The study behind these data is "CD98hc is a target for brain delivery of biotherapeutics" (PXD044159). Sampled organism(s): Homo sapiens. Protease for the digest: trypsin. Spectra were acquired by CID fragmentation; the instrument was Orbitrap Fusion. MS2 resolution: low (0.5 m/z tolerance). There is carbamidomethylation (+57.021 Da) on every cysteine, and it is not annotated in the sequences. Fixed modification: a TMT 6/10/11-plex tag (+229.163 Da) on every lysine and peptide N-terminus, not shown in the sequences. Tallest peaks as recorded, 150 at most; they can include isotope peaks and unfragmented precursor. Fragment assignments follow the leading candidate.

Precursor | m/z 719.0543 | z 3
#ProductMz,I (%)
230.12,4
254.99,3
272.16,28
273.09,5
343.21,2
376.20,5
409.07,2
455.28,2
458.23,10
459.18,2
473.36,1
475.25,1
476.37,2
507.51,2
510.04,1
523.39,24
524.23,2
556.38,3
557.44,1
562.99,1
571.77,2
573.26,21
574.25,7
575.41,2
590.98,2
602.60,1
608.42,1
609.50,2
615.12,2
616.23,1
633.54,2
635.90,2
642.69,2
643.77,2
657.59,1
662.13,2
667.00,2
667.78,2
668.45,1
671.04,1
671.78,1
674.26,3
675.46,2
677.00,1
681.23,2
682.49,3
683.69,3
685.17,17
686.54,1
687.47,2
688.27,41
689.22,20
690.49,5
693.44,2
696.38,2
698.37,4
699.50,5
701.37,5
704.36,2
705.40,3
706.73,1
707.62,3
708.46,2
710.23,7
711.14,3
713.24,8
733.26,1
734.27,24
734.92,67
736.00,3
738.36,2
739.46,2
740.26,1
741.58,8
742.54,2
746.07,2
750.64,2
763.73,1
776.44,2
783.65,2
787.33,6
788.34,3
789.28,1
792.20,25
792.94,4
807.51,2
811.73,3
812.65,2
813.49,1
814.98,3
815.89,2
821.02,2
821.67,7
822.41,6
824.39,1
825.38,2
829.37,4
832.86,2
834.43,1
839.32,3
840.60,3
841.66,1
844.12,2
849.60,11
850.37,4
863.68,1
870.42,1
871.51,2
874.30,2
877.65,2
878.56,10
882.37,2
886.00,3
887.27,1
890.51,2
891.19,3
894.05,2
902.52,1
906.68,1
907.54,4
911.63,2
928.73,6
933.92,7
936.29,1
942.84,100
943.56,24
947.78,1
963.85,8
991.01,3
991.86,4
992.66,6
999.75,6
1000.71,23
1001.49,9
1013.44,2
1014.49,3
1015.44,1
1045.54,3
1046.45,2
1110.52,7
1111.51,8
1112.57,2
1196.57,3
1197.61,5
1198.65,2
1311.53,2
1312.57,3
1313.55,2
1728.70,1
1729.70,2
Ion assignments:
mz,ion
272.16,y2
674.26,y5
787.33,y6
1013.44,y8
1110.52,y9
734.27,y10^2+
792.20,y11^2+
849.60,y12^2+
343.21,b1
458.23,b2
573.26,b3
688.27,b4
1045.54,b5
523.39,b5^2+
571.77,b6^2+
685.17,b8^2+
741.58,b9^2+
942.84,b12^2+
991.01,b13^2+
713.24,prec-18^3+
459.18,b2 iso1
574.25,b3 iso1
689.22,b4 iso1
788.34,y6 iso1
1046.45,b5 iso1
First choice: LDDDKPPEICLEPR (0.99)
Modifications: only the fixed ones; Calculated mass: 2154.1397 Da; Precursor error: +0.7 ppm; Explained intensity: 47%; Residues whose order the peaks leave open: P7-E8, C10-E12